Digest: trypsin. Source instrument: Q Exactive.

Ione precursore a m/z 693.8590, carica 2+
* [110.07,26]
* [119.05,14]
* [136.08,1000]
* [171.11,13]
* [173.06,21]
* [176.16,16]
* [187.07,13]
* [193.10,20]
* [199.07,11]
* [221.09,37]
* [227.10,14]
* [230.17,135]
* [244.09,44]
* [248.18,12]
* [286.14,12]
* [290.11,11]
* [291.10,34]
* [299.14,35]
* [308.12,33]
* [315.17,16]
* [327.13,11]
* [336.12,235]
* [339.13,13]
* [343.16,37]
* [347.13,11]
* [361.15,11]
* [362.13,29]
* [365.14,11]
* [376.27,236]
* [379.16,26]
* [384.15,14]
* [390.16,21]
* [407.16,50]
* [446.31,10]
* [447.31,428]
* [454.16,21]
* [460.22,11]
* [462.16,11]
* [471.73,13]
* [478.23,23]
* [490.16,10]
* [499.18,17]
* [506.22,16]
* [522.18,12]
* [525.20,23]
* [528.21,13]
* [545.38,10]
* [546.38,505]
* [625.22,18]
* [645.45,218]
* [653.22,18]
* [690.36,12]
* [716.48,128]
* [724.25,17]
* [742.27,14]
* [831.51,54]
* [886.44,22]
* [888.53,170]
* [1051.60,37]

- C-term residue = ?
  That is lysine (K).

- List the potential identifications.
  - DGYYGDAVVAK[TMT6plex], secure

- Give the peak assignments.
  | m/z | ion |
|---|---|
| 136.08 | imm Y |
| 171.11 | AV internal |
| 173.06 | b2 |
| 187.07 | DA internal |
| 193.10 | GY-CO internal |
| 221.09 | GY internal |
| 230.17 | cleaved tag |
| 244.09 | GDA internal |
| 286.14 | DAV internal |
| 299.14 | YY-CO internal |
| 308.12 | a3 |
| 327.13 | YY internal |
| 336.12 | b3 |
| 343.16 | GDAV internal |
| 376.27 | y1 |
| 384.15 | GYY internal |
| 407.16 | YGDA internal |
| 447.31 | y2 |
| 499.18 | b4 |
| 546.38 | y3 |
| 645.45 | y4 |
| 653.22 | b6-H2O |
| 716.48 | y5 |
| 724.25 | b7-H2O |
| 742.27 | b7 |
| 831.51 | y6 |
| 888.53 | y7 |
| 1051.60 | y8 |

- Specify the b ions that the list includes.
  b2, b3, b4 and b7.